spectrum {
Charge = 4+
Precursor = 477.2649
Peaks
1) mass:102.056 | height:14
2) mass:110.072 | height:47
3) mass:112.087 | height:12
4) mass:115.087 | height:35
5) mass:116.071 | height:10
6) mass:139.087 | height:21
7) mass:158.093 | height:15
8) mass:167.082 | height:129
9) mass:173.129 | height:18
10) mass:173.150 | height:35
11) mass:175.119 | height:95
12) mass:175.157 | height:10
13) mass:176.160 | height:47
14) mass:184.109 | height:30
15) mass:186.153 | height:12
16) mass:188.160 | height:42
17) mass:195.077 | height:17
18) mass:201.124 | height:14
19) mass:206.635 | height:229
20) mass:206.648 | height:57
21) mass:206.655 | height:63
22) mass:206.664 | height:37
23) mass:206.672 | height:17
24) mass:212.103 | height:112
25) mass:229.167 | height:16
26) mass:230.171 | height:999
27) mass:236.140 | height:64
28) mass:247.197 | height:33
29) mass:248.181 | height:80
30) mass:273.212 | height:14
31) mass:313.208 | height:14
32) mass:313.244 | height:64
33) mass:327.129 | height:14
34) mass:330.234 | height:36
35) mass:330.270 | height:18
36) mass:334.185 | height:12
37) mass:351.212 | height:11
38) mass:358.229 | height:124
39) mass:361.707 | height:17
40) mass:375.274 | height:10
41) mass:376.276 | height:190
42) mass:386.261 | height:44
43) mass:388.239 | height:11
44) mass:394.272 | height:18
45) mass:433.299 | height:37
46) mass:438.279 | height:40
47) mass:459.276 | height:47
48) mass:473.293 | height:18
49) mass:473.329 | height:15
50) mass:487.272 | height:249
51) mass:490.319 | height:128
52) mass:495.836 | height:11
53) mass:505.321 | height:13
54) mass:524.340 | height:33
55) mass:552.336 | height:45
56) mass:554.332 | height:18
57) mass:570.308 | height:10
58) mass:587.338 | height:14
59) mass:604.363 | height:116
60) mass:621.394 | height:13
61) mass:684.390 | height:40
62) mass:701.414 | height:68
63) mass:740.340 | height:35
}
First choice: [TMT6plex]-QEPS[Phospho]PK[TMT6plex]PNNK[TMT6plex] [99%]
Mods: a TMT 6/10/11-plex tag on the N-terminus, phosphorylation on S4, a TMT 6/10/11-plex tag on K6 and a TMT 6/10/11-plex tag on K10
Theoretical neutral mass: 1905.0330 Da
Explained intensity: 54%
Bonds covered: 6 of 9
Source protein: Cleavage and polyadenylation specificity factor subunit 7 (CPSF7, Q8N684)
Fragment annotation: 230.171 [intact tag] | 487.272 [b2+] | 376.276 [y1+] | 490.319 [y2+] | 358.229 [b1+] | 604.363 [y3+] | 701.414 [y4+] | 459.276 [a2+] | 684.390 [y4-NH3+] | 330.234 [a1+] | 473.293 [y2-NH3+] | 554.332 [b6-H3PO4++] | 102.056 [imm. E] | 587.338 [y3-NH3+] | 351.212 [y4++]

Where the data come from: Organism(s): Homo sapiens. Conditions of this sample: strain: MCF-7; material: cells; mixed conditions: estrogen; estrogen plus rapamycin. Recorded on Q Exactive.